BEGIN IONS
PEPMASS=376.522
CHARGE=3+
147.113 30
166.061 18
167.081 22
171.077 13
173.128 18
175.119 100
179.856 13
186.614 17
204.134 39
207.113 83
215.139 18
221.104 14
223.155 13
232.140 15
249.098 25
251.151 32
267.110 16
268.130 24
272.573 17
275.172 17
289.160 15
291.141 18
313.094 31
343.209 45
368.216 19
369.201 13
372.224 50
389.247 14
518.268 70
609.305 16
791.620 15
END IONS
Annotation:
- y1 +K, 147.113
- y2 +G, 204.134
- y3 +A, 275.172
- y4 +P, 372.224
- y4^2, 186.614
- b2 +IH, 251.151
- b6, 609.305
- a2, 223.155
Best candidate: IHEATGM[Oxidation]PAGK, probability 99%
Formula: C47H78N14O16S | Calculated mass: 1126.5441 Da | Share of listed intensity explained: 25% | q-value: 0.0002 | Source protein: Splicing factor 3A subunit 1 (SF3A1, Q15459) | Protein positions: 744-754 | Protein's organism: Homo sapiens | Neutral mass: 1126.544 Da

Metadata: In terms of species, the sample is from Homo sapiens. The sample: material: cells; extract: streptavidin pull-down of biotinylated proteins. Digestion was done with trypsin. Instrument = Q Exactive HF. Fragment peaks have been charge-reduced to 1+ wherever their charge could be determined.